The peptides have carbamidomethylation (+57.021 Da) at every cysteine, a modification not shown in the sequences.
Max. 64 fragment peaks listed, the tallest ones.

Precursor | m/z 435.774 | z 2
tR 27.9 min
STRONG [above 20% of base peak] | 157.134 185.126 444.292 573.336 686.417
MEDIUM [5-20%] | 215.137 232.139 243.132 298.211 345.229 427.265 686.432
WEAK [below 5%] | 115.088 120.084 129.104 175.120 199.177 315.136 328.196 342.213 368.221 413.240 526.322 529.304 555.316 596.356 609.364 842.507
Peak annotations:
175.120: y1
232.139: y2
345.229: y3
444.292: y4
573.336: y5
686.417: y6
185.126: b2
298.211: b3
526.322: b5
328.196: y3-17
555.316: y5-18
157.134: a2
427.265: p-17^2+
215.137: int IE-28
243.132: int IE
First choice: AIIEVLGR [99%]
Elemental formula: C39H71N11O11
Calculated mass: 869.5335 Da
Explained intensity: 89%
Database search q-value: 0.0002
Protein: Protein ILITYHIA (LOC101490900, A0A1S3E2I3)
Protein positions: 1830-1837
Taxon: Cicer arietinum
Order not shown by the fragments: A1-I2

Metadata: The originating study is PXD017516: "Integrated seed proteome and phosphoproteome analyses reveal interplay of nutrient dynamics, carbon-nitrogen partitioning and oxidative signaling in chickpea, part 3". Species of origin: Cicer arietinum. The proteins underwent trypsin digestion. The instrument in this experiment was TripleTOF 6600.